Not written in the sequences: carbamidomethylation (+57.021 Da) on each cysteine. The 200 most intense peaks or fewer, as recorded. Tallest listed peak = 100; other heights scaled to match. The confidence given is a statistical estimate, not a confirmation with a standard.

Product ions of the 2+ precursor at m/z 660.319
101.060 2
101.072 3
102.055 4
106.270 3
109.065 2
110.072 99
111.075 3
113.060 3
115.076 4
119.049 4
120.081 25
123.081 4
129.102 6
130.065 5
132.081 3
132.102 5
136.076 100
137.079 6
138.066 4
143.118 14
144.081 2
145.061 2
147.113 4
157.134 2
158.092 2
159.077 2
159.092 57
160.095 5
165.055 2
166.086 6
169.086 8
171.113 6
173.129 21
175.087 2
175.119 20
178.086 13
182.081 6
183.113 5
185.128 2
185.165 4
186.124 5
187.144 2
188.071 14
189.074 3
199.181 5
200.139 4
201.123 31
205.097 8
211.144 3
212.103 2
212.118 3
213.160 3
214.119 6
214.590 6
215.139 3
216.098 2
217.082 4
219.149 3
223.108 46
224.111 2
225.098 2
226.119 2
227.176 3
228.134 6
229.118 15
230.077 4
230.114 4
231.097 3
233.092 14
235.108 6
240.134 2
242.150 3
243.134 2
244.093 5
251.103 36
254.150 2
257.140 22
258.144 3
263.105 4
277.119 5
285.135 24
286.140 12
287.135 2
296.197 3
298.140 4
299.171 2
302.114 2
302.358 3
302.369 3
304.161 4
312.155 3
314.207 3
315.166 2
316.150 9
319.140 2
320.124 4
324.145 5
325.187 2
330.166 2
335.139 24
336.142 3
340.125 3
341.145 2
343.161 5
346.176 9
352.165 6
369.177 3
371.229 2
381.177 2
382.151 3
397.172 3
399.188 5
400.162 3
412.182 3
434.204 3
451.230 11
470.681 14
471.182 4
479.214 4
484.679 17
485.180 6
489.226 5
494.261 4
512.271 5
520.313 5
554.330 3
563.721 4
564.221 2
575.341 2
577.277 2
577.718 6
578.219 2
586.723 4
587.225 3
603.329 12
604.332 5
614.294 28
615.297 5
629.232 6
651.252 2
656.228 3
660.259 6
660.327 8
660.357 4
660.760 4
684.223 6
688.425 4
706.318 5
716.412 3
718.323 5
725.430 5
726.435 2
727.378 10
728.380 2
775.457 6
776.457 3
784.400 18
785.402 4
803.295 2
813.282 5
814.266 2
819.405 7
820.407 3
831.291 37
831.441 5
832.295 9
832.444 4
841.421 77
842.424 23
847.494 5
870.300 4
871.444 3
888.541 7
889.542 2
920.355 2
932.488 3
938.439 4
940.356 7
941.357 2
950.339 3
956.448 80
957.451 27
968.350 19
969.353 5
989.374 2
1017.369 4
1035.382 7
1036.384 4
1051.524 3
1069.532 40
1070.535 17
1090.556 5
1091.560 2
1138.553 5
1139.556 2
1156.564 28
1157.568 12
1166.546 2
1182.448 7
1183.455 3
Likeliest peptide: YSLDGGLYFER
Confidence: 99%
Next best: none
Mods: none | Calculated mass: 1318.6194 Da | Explained intensity: 48% | From protein: LPS-assembly protein LptD (lptD, Q5ZYR4) | Position in protein: 531-541 | Observed mass: 1318.623 Da | Order not fixed by the main ion series: none
Fragment assignments:
* 102.055 = imm E
* 120.081 = imm F
* 136.076 = imm Y
* 137.079 = imm Y M+1
* 143.118 = GL-CO internal
* 158.092 = y1-NH3
* 171.113 = GL internal
* 173.129 = SL-CO internal
* 175.119 = y1
* 183.113 = SL-H2O internal
* 201.123 = SL internal
* 223.108 = a2
* 224.111 = a2 M+1
* 228.134 = GGL internal
* 229.118 = LD internal
* 230.077 = DGG internal
* 233.092 = b2-H2O
* 251.103 = b2
* 277.119 = FE internal
* 286.140 = LDG internal
* 287.135 = y2-NH3
* 298.140 = SLD-H2O internal
* 304.161 = y2
* 316.150 = SLD internal
* 343.161 = LDGG internal
* 346.176 = b3-H2O
* 434.204 = y3-NH3
* 451.230 = y3
* 479.214 = b4
* 614.294 = y4
* 615.297 = y4 M+1
* 727.378 = y5
* 728.380 = y5 M+1
* 784.400 = y6
* 785.402 = y6 M+1
* 841.421 = y7
* 842.424 = y7 M+1
* 938.439 = y8-H2O
* 956.448 = y8
* 957.451 = y8 M+1
* 1051.524 = y9-H2O
* 1069.532 = y9
* 1070.535 = y9 M+1
* 1138.553 = y10-H2O
* 1139.556 = y10-H2O M+1
* 1156.564 = y10
* 1157.568 = y10 M+1

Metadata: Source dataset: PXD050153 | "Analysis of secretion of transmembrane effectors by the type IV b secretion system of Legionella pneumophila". This one is from Legionella pneumophila. The proteins were cleaved with trypsin. Peptides were fragmented with HCD and the spectra were recorded on Q Exactive.